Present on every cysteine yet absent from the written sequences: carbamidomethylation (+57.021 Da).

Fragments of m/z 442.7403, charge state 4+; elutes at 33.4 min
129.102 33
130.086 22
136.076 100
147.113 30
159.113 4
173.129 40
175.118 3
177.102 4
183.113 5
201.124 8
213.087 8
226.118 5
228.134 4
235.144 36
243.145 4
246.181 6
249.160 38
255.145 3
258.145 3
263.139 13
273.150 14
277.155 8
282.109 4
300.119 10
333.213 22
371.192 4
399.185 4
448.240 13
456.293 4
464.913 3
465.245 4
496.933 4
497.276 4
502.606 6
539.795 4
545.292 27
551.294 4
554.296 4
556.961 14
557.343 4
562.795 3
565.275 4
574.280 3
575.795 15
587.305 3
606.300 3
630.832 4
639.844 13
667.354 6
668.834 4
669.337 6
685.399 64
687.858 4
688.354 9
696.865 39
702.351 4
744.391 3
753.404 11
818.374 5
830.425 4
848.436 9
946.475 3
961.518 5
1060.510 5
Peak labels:
147.113: y1
246.181: y2
333.213: y3
448.240: y4
545.292: y5
273.150: y5^2+
575.795: y10^2+
639.844: y11^2+
696.865: y12^2+
464.913: y12^3+
753.404: y13^2+
502.606: y13^3+
556.961: y14^3+
263.139: b2
129.102: y1-H2O
130.086: y1-NH3
630.832: y11-H2O^2+
687.858: y12-H2O^2+
688.354: y12-NH3^2+
235.144: a2
213.087: internal PD
228.134: internal LN
243.145: internal NK
249.160: internal YL-CO
277.155: internal YL
282.109: internal SPD-H2O
300.119: internal SPD
399.185: internal PDSV
136.076: imm. Y
465.245: y12^3+ 13C
Plausible peptides:
1. VYLNKFRQSSPDSVK, secure
Monoisotopic mass: 1766.9315 Da; Intensity explained: 68%; Backbone bonds with an ion: 10 of 14; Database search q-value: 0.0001; Protein match: Collagen alpha-3(VI) chain (COL6A3, P12111); Measured neutral mass: 1766.932 Da

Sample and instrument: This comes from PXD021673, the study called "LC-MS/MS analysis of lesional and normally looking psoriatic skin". organism=Homo sapiens. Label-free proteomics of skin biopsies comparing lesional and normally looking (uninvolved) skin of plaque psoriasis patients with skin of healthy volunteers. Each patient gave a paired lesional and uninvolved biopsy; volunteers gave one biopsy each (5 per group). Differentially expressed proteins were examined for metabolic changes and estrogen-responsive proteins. Experimental condition: material: healthy skin; clinical group: healthy volunteer. Digestion of the proteins employed trypsin. MS/MS on Q Exactive, fragmentation by HCD.